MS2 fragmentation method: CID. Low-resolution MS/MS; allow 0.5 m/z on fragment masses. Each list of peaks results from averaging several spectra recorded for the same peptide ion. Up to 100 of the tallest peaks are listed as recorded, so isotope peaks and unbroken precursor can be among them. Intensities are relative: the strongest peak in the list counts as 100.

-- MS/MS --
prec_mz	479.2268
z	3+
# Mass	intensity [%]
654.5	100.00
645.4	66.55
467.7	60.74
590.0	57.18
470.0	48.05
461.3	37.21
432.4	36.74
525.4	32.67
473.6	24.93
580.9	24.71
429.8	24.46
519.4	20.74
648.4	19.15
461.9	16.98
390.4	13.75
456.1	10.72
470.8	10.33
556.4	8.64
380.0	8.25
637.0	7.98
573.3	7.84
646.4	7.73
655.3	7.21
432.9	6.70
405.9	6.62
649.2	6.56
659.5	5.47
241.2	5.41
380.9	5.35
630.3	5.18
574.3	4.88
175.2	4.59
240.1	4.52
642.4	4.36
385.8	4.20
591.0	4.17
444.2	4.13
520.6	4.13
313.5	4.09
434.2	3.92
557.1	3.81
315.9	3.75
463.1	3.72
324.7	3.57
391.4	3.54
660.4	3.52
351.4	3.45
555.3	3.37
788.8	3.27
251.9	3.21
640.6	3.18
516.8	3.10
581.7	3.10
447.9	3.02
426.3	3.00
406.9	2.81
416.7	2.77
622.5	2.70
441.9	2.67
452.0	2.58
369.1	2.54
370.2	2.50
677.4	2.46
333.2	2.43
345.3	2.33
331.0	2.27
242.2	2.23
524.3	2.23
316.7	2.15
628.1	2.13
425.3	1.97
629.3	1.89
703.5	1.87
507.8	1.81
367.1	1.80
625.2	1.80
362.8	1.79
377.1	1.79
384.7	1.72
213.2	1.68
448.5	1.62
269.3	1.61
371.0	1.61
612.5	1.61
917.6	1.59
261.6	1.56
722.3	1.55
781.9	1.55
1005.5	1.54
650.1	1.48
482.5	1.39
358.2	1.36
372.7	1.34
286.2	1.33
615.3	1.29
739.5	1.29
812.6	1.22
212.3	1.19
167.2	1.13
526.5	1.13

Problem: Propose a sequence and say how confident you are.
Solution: KEEGESQEESKR (very strong, 99%)

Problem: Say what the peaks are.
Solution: 175.2 [y1], 241.2 [b2-17], 380.0 [y6-18^2], 390.4 [y3], 391.4 [y3+i], 426.3 [b4-18], 432.4 [y7^2], 444.2 [b4], 473.6 [p-18^3], 519.4 [y4], 520.6 [y4+i], 525.4 [y9^2], 555.3 [b5-18], 556.4 [b5-17], 573.3 [b5], 580.9 [y10-18^2], 590.0 [y10^2], 645.4 [y11-18^2], 648.4 [y5], 654.5 [y11^2]

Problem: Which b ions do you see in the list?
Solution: b4 and b5.

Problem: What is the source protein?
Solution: RNA-binding protein rnp24 (rnp24, Q09100), residues 91 to 102.

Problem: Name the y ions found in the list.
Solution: y1, y3, y4, y5, y7, y9, y10 and y11.